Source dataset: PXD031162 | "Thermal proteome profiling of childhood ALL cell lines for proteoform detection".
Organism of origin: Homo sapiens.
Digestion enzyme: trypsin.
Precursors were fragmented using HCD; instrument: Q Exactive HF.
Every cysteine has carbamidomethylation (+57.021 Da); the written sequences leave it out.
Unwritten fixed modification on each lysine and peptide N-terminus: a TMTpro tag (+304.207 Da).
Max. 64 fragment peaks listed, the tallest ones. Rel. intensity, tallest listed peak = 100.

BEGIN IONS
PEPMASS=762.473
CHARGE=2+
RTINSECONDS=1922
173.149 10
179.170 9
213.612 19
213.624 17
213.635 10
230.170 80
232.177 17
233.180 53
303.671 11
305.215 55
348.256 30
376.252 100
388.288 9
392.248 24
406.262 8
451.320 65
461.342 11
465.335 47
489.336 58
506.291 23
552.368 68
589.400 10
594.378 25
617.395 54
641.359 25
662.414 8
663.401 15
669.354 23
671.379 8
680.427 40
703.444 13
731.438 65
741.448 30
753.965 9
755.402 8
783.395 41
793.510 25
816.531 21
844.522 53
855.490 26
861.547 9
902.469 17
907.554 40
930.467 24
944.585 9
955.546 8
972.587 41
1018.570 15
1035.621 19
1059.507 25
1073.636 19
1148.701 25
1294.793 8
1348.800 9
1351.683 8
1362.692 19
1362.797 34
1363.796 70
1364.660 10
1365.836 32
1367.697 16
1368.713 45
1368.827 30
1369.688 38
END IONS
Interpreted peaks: 305.215: tag ion, 348.256: a1, 376.252: b1, 451.320: y1, 461.342: a2, 489.336: b2, 552.368: y2, 589.400: a3, 617.395: b3, 662.414: y3-H2O, 663.401: y3-NH3, 680.427: y3, 703.444: a4, 731.438: b4, 753.965: p-NH3^2+, 793.510: y4, 816.531: a5, 844.522: b5, 907.554: y5, 944.585: a6, 955.546: b6-NH3, 972.587: b6, 1035.621: y6, 1073.636: b7, 1148.701: y7
Leading candidate: ALQNLQTK
Confidence in the match: confident
Modified residues: only the fixed ones | Formula: C55[13C]14H120N14[15N]4O19 | Explained intensity: 48% | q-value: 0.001 | Species: Homo sapiens | Termini: one end was not made by the enzyme